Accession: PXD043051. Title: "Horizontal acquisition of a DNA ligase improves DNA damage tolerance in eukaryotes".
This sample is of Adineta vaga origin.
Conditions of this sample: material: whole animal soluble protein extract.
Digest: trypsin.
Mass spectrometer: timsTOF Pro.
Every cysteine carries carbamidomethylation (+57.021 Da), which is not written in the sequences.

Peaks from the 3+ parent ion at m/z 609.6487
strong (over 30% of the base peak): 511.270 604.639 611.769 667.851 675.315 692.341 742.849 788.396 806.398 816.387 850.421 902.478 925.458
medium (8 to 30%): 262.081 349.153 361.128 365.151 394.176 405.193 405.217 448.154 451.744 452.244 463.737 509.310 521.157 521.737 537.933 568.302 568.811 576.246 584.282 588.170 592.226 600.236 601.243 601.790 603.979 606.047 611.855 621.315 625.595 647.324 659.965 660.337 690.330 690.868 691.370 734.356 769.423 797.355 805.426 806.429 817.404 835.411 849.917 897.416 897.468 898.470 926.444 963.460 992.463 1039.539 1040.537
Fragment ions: 394.176 -> y3 +CSK, 692.341 -> y6 +AQV, 805.426 -> y7 +L, 902.478 -> y8 +P, 451.744 -> y8++, 1039.539 -> y9 +H, 690.868 -> y12++ +EVI, 806.398 -> y14++ +CA, 849.917 -> y15++ +S, 576.246 -> b5, 675.315 -> b6 +V, 788.396 -> b7 +I, 925.458 -> b8 +H, 568.302 -> b10++ +PL, 667.851 -> b12++ +AQ, 511.270 -> y9-H2O++, 647.324 -> a6, 897.468 -> a8, 603.979 -> precursor-NH3+++, 448.154 -> int(SCAE), 509.310 -> int(PLAQV), 452.244 -> y8++ isotope, 691.370 -> y12++ isotope, 850.421 -> y15++ isotope
Rank 1: KSCAEVIHPLAQVCSK, 0.99
Molecular formula: C77H131N23O24S2
Monoisotopic mass: 1825.9179 Da
Error: +3.5 ppm
Cleavages seen: 11 of 15
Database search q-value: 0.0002